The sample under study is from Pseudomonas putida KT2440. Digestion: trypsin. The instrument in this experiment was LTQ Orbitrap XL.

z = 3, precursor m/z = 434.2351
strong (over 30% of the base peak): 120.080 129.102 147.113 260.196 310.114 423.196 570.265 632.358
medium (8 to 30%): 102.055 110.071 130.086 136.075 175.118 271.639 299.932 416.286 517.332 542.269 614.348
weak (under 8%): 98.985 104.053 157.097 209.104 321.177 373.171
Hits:
#1 N(deam)GHLFVDTGVIK - 0.70
#2 N(deam)GHLFVDTGVLK - 0.25
I/L variants: identical fragment masses.
Observed mass: 1299.683 Da
Peaks accounted for, assuming the first: 147.11 [y1+]; 260.20 [y2+]; 416.29 [y4+]; 517.33 [y5+]; 632.36 [y6+]; 310.11 [b3+]; 423.20 [b4+]; 570.27 [b5+]; 129.10 [y1-H2O+]; 130.09 [y1-NH3+]; 614.35 [y6-H2O+]; 542.27 [a5+]; 157.10 [int. GV]; 373.17 [int. VDTG]; 110.07 [imm H]; 120.08 [imm F]